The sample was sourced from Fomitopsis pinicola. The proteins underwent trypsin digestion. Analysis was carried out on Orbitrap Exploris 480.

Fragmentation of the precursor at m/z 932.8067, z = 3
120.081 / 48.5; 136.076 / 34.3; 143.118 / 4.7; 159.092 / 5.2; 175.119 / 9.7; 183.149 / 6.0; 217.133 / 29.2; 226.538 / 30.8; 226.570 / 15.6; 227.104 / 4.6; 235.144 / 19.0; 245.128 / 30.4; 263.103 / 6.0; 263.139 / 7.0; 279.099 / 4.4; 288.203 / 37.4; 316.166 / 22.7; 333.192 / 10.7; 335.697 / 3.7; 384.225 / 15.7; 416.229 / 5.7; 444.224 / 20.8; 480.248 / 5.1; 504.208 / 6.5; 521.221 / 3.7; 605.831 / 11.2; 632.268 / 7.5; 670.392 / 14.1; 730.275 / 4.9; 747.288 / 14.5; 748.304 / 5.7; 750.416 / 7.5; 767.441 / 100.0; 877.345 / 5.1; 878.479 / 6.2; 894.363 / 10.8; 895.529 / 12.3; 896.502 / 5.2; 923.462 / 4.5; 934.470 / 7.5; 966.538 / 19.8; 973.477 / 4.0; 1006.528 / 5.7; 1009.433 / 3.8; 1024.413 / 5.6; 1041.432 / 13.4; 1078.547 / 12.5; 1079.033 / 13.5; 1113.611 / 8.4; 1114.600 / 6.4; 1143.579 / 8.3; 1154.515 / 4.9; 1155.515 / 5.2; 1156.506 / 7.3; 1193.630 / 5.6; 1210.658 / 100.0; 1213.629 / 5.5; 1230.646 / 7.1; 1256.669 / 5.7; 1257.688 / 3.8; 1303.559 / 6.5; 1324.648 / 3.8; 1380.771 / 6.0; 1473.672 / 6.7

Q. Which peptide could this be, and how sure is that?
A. YVPEYNQDFFLGIPFAQPPLGDLR
Est. probability: 0.99

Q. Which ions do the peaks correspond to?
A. y11 1210.66 | y7 767.44 | imm(F) 120.08 | y2 288.20 | imm(Y) 136.08 | b2-H2O 245.13 | int PFA 316.17 | int PFAQ 444.22 | y9 966.54 | a2 235.14 | y7(2+) 384.23 | y6 670.39 | y11(2+) 605.83 | y1 175.12 | y10 1113.61 | y7-NH3 750.42 | int PEYNQ 632.27 | b9 1156.51 | b2 263.14 | b12 1473.67 | b10 1303.56 | int PEYN 504.21 | y8-NH3 878.48 | y13 1380.77 | int DF 263.10 | y11-NH3 1193.63 | int PPLGD 480.25 | int PE 227.10 | b8 1009.43 | y6(2+) 335.70

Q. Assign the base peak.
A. The peak at m/z 1210.658 is assigned to y11, which represents the last 11 residues (PFAQPPLGDLR), charge 1+.

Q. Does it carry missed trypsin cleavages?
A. None were missed.

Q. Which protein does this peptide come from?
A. Carboxylic ester hydrolase (FOMPIDRAFT_1126992, S8FIV2, Fomitopsis schrenkii), residues 47 to 70.

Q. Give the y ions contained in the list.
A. y1, y2, y6, y7, y9, y10, y11 and y13.